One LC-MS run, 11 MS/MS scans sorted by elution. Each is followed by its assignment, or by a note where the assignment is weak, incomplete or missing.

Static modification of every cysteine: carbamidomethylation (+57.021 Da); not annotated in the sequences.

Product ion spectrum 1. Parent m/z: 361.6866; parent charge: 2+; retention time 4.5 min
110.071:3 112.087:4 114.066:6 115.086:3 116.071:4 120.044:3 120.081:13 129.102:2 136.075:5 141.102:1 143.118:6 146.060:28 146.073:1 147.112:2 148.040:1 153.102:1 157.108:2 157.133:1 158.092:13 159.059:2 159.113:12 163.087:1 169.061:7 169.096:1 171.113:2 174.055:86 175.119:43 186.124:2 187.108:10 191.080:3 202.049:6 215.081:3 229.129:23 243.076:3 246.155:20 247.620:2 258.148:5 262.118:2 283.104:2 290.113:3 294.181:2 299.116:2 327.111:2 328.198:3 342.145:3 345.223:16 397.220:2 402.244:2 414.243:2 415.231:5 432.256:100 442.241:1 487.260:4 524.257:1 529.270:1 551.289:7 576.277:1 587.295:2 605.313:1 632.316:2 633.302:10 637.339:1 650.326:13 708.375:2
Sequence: not identified

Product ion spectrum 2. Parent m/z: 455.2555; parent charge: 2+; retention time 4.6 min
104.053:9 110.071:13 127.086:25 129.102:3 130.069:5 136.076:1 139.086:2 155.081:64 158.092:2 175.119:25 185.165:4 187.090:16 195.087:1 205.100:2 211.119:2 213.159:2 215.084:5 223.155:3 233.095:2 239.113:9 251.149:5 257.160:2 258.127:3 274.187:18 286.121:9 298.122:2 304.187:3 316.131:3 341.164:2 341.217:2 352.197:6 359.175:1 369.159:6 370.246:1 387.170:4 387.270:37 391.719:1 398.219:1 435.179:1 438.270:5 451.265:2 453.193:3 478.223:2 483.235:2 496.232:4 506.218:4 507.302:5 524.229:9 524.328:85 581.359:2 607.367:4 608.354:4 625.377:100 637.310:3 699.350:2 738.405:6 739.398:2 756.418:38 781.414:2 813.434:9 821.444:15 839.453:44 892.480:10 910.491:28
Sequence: no confident match

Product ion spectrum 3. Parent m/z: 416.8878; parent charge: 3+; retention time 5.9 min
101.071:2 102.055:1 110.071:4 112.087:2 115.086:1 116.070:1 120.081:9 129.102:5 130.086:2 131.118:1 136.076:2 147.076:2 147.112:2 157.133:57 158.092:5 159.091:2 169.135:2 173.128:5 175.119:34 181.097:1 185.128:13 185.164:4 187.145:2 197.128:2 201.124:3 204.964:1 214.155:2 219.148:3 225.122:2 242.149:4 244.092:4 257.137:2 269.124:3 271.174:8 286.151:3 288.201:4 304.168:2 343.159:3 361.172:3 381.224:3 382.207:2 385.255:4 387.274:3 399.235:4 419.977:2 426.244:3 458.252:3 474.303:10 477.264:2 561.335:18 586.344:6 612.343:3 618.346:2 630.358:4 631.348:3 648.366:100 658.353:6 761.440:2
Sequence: unknown

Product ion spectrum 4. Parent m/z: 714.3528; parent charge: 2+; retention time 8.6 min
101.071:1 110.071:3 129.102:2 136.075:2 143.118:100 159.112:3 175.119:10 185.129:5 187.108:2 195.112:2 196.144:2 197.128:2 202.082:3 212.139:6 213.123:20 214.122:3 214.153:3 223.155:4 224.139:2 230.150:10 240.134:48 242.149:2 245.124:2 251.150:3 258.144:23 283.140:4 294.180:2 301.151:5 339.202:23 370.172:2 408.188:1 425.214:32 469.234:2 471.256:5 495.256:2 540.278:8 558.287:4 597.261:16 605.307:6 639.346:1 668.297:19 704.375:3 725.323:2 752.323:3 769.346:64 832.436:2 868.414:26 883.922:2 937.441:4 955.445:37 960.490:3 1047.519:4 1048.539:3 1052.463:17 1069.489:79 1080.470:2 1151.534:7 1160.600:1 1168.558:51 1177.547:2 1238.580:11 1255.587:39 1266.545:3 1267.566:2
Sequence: unidentified
Part of the spectrum fits: QLIQDKDHLSQQVGMLER [z=3] - y1 175.119, b2 242.149, y5 605.307, y6 704.375, y7 832.436, y8 960.490, y9 1047.519

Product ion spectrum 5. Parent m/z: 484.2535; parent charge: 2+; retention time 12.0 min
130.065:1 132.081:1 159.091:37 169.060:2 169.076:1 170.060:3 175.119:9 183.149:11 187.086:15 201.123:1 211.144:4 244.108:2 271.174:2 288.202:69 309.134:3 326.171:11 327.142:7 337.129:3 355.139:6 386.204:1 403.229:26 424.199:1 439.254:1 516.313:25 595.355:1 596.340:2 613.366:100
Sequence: not identified

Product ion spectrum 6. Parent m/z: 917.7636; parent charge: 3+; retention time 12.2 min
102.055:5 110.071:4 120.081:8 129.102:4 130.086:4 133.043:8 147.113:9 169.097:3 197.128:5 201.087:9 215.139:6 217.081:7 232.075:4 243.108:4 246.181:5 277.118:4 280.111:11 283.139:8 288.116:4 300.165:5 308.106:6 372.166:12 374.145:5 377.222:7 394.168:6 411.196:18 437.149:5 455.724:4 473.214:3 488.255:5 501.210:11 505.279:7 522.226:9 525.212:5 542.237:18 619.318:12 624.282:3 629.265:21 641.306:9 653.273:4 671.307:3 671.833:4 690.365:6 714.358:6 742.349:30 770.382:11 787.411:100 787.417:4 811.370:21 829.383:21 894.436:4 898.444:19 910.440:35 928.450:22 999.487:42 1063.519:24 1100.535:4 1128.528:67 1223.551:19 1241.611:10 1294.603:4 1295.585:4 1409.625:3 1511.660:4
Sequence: no confident match

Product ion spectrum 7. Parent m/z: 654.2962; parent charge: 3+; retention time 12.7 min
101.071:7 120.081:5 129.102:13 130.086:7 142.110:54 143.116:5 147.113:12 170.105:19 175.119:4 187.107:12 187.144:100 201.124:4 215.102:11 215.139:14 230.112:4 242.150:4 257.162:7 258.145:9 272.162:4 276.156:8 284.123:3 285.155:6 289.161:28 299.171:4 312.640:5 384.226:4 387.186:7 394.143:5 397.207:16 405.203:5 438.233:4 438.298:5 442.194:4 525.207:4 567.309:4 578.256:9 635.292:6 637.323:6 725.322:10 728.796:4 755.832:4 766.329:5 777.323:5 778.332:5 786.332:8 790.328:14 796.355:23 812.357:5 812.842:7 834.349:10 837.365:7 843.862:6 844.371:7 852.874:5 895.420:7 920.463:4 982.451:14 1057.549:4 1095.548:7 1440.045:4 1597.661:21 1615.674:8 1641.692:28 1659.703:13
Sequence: no reliable match

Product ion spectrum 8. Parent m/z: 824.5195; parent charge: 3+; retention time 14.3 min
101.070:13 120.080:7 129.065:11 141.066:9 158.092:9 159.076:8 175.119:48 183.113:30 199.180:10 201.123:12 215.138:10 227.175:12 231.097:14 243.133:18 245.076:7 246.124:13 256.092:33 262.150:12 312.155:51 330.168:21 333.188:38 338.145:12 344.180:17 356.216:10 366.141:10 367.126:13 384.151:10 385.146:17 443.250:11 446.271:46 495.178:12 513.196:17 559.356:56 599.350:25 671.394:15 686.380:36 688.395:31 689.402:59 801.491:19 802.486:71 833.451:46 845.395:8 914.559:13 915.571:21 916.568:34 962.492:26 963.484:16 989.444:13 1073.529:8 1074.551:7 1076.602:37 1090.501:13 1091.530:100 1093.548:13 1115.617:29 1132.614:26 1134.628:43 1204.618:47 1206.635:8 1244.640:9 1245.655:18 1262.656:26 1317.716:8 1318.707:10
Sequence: no peptide assigned

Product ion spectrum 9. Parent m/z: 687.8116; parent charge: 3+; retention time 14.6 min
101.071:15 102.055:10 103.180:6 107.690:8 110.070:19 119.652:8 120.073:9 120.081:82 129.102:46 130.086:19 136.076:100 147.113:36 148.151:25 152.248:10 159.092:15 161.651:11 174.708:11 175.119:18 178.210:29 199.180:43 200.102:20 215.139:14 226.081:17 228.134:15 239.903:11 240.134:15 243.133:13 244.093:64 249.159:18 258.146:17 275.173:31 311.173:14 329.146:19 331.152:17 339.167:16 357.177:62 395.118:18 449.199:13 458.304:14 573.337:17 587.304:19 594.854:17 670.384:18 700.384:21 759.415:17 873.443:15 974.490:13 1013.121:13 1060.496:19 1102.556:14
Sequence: unidentified

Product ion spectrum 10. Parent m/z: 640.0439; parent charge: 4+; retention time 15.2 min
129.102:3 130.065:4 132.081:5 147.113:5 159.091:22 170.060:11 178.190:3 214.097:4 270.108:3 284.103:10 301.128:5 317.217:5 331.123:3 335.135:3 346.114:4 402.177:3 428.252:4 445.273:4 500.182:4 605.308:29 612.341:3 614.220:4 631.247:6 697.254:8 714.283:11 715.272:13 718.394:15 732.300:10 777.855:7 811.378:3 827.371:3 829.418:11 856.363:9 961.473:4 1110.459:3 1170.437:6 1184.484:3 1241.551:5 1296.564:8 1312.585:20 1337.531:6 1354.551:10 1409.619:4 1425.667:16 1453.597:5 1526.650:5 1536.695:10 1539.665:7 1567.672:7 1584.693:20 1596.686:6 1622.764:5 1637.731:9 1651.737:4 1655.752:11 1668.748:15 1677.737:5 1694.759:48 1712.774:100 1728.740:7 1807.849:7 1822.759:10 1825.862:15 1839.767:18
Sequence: no peptide assigned

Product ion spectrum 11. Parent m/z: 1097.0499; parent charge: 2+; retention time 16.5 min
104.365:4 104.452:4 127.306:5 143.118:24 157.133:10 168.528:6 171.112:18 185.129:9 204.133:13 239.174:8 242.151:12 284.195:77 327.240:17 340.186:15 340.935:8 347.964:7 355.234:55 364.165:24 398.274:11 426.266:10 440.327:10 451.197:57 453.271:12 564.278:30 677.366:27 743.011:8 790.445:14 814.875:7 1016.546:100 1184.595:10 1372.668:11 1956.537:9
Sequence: no confident match

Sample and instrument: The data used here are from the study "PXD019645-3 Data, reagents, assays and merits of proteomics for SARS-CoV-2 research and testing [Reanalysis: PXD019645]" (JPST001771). Recorded for this sample: material: cells. Digest: trypsin. Measured on Orbitrap Fusion Lumos.